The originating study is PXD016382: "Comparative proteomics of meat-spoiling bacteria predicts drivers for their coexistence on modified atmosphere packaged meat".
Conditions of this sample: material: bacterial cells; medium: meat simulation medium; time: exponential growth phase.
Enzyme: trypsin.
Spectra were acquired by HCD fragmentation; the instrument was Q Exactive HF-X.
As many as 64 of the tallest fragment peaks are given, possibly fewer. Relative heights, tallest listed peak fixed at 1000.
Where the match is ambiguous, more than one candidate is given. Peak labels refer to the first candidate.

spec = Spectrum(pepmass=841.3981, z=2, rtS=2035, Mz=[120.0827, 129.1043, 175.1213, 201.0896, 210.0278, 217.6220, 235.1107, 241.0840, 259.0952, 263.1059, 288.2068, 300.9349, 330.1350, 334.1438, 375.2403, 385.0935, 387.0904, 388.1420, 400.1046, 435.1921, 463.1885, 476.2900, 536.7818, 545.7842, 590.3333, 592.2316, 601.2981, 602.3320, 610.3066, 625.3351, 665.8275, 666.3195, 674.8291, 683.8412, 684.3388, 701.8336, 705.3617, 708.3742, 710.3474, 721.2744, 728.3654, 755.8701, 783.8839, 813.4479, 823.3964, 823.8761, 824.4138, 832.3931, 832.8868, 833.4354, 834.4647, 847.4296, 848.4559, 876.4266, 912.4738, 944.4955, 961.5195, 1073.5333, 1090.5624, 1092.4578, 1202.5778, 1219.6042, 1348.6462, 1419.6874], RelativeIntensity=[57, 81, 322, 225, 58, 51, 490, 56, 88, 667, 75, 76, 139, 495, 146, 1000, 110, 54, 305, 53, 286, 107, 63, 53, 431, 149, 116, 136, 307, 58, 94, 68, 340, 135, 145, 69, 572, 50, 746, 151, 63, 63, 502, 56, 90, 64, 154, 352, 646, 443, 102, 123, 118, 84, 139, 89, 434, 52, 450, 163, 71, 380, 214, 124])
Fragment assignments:
- 175.12: y1 +R
- 288.21: y2 +L
- 375.24: y3 +S
- 476.29: y4 +T
- 590.33: y5 +N
- 705.36: y6 +D
- 961.52: y8 +QK
- 1090.56: y9 +E
- 545.78: y9^2
- 1219.60: y10 +E
- 610.31: y10^2
- 1348.65: y11 +E
- 674.83: y11^2
- 1419.69: y12 +A
- 710.35: y12^2
- 783.88: y13^2 +F
- 263.11: b2 +DF
- 334.14: b3 +A
- 463.19: b4 +E
- 592.23: b5 +E
- 721.27: b6 +E
- 1092.46: b9 +QKD
- 944.50: y8-NH3
- 1073.53: y9-NH3
- 536.78: y9-H2O^2
- 1202.58: y10-NH3
- 601.30: y10-H2O^2
- 665.83: y11-H2O^2
- 666.32: y11-NH3^2
- 701.83: y12-NH3^2
- 235.11: a2
- 435.19: a4
- 832.39: p-H2O^2
- 832.89: p-NH3^2
- 201.09: internal AE
- 241.08: internal EE-H2O
- 259.10: internal EE
- 330.14: internal AEE
- 388.14: internal EEE
- 120.08: imm(F)
Candidate: DFAEEEQKDNTSLR
Confidence: 99%
Modifications: none
Chemical formula: C69H108N20O29
Calculated monoisotopic mass: 1680.7591 Da
Mass error: +13.4 ppm
Bond coverage: 12 of 13
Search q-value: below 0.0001